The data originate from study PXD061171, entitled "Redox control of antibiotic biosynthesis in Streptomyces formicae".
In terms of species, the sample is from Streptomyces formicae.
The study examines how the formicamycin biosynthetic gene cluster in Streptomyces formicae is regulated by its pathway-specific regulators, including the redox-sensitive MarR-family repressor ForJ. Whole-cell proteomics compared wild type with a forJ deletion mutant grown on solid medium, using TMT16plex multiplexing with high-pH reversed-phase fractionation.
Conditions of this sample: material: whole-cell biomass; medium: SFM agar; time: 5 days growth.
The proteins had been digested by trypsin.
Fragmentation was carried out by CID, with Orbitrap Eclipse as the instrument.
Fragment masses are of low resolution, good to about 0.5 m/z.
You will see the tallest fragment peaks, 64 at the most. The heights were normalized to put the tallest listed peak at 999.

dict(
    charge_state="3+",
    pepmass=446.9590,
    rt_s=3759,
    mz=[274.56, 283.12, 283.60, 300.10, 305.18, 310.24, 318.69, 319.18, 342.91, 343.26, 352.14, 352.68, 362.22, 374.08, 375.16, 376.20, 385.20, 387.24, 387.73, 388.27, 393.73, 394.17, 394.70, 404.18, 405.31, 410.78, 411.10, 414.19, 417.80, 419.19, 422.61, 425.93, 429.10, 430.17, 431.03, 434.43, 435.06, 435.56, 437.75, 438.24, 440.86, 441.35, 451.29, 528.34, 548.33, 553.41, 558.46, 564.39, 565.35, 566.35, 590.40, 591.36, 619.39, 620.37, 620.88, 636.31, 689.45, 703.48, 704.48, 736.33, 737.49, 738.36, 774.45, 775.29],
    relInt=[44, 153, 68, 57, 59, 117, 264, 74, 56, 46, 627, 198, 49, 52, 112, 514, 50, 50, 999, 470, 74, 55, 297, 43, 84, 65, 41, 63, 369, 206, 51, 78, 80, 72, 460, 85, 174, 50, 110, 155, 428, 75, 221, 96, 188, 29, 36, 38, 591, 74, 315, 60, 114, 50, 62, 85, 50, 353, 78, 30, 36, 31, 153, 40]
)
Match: (tmtpro)-TLALANK(tmtpro) - 99%
Species: Streptomyces formicae
Observed mass: 1337.855 Da
Peak labels:
y1 451.29
y2 565.35
y3 636.31
y3++ 318.69
y4++ 375.16
y5++ 410.78
b3 590.40
b4 703.48
b4++ 352.14
b5 774.45
b5++ 387.73
y2-NH3 548.33
y3-NH3 619.39
prec-H2O+++ 440.86
y2 M+1 566.35
b3 M+1 591.36
y3-NH3 M+1 620.37
b4 M+1 704.48
b5 M+1 775.29